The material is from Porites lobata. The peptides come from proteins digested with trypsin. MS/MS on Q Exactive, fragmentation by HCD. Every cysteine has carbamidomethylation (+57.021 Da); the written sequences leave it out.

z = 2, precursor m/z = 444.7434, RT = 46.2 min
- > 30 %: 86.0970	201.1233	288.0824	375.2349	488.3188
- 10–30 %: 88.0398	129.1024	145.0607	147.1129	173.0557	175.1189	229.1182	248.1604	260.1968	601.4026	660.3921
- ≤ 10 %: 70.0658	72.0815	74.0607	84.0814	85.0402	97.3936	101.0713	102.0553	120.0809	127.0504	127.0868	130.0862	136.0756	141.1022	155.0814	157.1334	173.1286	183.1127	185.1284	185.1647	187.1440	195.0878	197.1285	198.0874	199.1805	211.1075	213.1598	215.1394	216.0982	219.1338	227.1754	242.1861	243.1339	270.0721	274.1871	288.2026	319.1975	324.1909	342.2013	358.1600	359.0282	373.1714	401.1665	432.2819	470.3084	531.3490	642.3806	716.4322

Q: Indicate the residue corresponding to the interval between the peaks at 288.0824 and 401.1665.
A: Between the peaks lies a gap of 113.0841, matching leucine or isoleucine (L/I), for which the residue mass is 113.0841.

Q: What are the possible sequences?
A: DGDLLTVR
Certainty: 99%
Not ruled out: none in contention

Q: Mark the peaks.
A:
175.1189 y_1
274.1871 y_2
375.2349 y_3
488.3188 y_4
601.4026 y_5
716.4322 y_6
173.0557 b_2
288.0824 b_3
401.1665 b_4
470.3084 y_4-18
270.0721 b_3-18
88.0398 a_1
145.0607 a_2
373.1714 a_4
173.1286 int TV-28
183.1127 int TV-18
187.1440 int LT-28
197.1285 int LT-18
199.1805 int LL-28
201.1233 int TV
215.1394 int LT
227.1754 int LL
229.1182 int DL
342.2013 int DLL
72.0815 imm. V
74.0607 imm. T
86.0970 imm. L/I

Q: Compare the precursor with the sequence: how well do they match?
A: From the calculated m/z, 444.7429, an error of +1.1 ppm follows.